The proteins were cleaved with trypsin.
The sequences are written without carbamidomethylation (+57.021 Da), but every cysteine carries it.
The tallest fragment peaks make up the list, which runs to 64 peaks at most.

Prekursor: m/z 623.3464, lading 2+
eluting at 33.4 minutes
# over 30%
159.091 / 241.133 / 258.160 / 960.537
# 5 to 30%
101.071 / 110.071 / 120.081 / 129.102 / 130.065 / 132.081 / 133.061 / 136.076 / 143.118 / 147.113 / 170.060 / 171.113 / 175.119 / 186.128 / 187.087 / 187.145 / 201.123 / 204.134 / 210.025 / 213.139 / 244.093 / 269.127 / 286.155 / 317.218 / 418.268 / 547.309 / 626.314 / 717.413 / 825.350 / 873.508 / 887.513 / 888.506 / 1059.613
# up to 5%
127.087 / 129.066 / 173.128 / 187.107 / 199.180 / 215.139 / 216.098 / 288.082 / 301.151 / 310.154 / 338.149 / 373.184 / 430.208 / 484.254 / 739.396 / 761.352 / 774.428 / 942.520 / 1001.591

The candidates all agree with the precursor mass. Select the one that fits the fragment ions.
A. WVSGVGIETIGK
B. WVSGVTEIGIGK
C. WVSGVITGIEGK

Answer: A

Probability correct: 0.99
Assignments: 258.160 = a2+; 960.537 = y10+; 159.091 = Imm-W; 129.102 = y1-H2O+; 717.413 = y7+; 286.155 = b2+; 418.268 = y4+; 204.134 = y2+; 143.118 = internal-GI-CO; 873.508 = y9+; 147.113 = y1+; 547.309 = y5+; 1059.613 = y11+; 187.145 = internal-TI-CO; 171.113 = internal-GI; 317.218 = y3+; 187.107 = y2-NH3+; 430.208 = b4+; 942.520 = y10-H2O+; 301.151 = internal-SGVG; 215.139 = internal-TI; 373.184 = b3+